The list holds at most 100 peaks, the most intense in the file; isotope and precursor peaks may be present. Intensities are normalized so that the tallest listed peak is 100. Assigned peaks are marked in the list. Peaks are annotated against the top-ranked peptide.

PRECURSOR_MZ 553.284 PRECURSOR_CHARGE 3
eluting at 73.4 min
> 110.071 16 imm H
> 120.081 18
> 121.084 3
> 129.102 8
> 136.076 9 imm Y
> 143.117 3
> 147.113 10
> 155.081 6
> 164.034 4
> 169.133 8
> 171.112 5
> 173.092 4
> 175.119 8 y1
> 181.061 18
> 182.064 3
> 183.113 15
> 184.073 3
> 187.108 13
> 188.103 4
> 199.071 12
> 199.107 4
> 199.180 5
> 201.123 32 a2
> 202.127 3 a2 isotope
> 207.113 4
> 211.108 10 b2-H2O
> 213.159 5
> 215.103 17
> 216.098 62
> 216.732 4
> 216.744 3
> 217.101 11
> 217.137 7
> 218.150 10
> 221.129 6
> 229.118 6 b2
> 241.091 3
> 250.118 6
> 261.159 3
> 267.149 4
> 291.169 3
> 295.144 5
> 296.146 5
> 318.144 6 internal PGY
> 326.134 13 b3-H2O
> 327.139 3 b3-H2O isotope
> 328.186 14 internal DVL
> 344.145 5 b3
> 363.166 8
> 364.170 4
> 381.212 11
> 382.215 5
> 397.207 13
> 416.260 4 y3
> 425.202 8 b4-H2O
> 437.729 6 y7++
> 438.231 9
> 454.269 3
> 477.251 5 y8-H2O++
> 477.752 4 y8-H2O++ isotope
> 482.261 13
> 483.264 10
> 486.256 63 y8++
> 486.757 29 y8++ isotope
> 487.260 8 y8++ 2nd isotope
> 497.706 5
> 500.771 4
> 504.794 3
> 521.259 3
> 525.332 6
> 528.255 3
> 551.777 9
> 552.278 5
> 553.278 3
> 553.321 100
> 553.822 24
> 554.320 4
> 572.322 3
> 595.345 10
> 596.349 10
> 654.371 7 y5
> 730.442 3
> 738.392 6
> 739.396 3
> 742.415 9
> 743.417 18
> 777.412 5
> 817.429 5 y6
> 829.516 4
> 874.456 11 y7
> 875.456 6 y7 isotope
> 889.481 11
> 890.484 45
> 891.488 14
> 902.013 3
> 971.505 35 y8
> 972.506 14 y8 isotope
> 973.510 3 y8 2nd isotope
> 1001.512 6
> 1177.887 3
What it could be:
- EVDVLMPGYTHLQR - confident
PTMs: none | Chemical formula: C73H116N20O22S | Calculated monoisotopic mass: 1656.8294 Da | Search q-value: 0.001 | Source protein: Argininosuccinate lyase (A0A0F7SMB7) | Species: Phaffia rhodozyma | Neutral mass: 1656.830 Da | Residues whose order the peaks leave open: E1-V2, V4-M6, T10-H11, L12-Q13
Looks chimeric with: SQFFITYAK, charge 2, m/z 552.79; its peaks: y1 147.11, b2 216.10, y2 218.15, b3 363.17, y3 381.21, y4 482.26, y5 595.35, y6 742.42, y7 889.48

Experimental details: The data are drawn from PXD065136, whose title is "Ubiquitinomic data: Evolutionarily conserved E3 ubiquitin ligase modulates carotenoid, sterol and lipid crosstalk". The material is from Phaffia rhodozyma. Cleavage enzyme: trypsin. Spectra were acquired by HCD fragmentation; the instrument was Q Exactive HF-X.